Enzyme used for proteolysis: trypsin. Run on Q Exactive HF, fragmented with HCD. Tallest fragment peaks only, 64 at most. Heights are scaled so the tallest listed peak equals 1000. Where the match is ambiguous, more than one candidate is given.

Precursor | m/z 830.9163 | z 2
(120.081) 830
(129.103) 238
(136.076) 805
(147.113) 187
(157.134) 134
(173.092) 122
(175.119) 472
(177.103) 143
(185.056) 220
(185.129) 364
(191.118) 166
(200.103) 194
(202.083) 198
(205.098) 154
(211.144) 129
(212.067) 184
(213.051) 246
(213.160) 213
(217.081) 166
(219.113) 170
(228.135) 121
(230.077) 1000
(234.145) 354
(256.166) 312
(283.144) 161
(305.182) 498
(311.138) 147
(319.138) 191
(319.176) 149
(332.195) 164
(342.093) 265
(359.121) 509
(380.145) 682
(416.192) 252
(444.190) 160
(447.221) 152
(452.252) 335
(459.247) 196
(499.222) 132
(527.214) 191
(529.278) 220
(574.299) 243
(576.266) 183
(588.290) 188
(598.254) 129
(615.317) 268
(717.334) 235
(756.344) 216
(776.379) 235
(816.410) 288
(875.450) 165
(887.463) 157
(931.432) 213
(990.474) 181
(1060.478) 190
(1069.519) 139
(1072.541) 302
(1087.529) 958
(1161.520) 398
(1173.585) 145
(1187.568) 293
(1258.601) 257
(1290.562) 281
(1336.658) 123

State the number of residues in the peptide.
17 amino acid residues.

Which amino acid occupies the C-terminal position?
Arginine, written R.

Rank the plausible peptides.
LAAFADGGAAELAQEAR
Match confidence: high

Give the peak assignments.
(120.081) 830 imm F
(129.103) 238 none
(136.076) 805 none
(147.113) 187 none
(157.134) 134 a2
(173.092) 122 none
(175.119) 472 y1
(177.103) 143 none
(185.056) 220 none
(185.129) 364 b2
(191.118) 166 none
(200.103) 194 GAA internal
(202.083) 198 none
(205.098) 154 none
(211.144) 129 none
(212.067) 184 none
(213.051) 246 none
(213.160) 213 none
(217.081) 166 none
(219.113) 170 none
(228.135) 121 none
(230.077) 1000 none
(234.145) 354 none
(256.166) 312 b3
(283.144) 161 none
(305.182) 498 none
(311.138) 147 none
(319.138) 191 none
(319.176) 149 none
(332.195) 164 none
(342.093) 265 none
(359.121) 509 none
(380.145) 682 none
(416.192) 252 none
(444.190) 160 none
(447.221) 152 none
(452.252) 335 none
(459.247) 196 none
(499.222) 132 none
(527.214) 191 none
(529.278) 220 none
(574.299) 243 y5
(576.266) 183 none
(588.290) 188 none
(598.254) 129 none
(615.317) 268 none
(717.334) 235 none
(756.344) 216 none
(776.379) 235 none
(816.410) 288 none
(875.450) 165 none
(887.463) 157 y8
(931.432) 213 none
(990.474) 181 none
(1060.478) 190 none
(1069.519) 139 none
(1072.541) 302 y11
(1087.529) 958 none
(1161.520) 398 none
(1173.585) 145 none
(1187.568) 293 y12
(1258.601) 257 y13
(1290.562) 281 none
(1336.658) 123 none
Likely co-fragmented peptide: DNEFMTADNYETEDVEEFHR (3+), giving 230.077 b2; 359.121 b3; 459.247 y3; 588.290 y4; 717.334 y5; 931.432 y7; 1060.478 y8; 1161.520 y9; 1290.562 y10